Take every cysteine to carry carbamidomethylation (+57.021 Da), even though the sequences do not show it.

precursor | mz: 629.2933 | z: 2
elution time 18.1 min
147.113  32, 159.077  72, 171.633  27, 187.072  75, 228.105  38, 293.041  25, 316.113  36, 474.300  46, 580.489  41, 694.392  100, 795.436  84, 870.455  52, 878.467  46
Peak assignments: 474.300 -> y4, 694.392 -> y6, 795.436 -> y7, 187.072 -> b2, 316.113 -> b3, 878.467 -> y8-CH4SO, 159.077 -> a2
Proposed sequence: DAEM(ox)TGYVVTR 99%
Modified residues: oxidation on M4 | Formula: C52H84N14O20S | Monoisotopic mass: 1256.5707 Da | Mass error: +1.1 ppm | Share of listed intensity explained: 68% | From protein: Mitogen-activated protein kinase 13 (MAPK13, O15264) | Location: 176-186 | Order not fixed by the main ion series: D1-A2, G6-Y7, V8-R11

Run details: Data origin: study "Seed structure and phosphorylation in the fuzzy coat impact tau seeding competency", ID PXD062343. Material from Homo sapiens was analysed. Sample details: treatment: SAPK4 (MAPK13) kinase. Proteins were proteolysed with trypsin. Measured on Orbitrap Exploris 480 (HCD).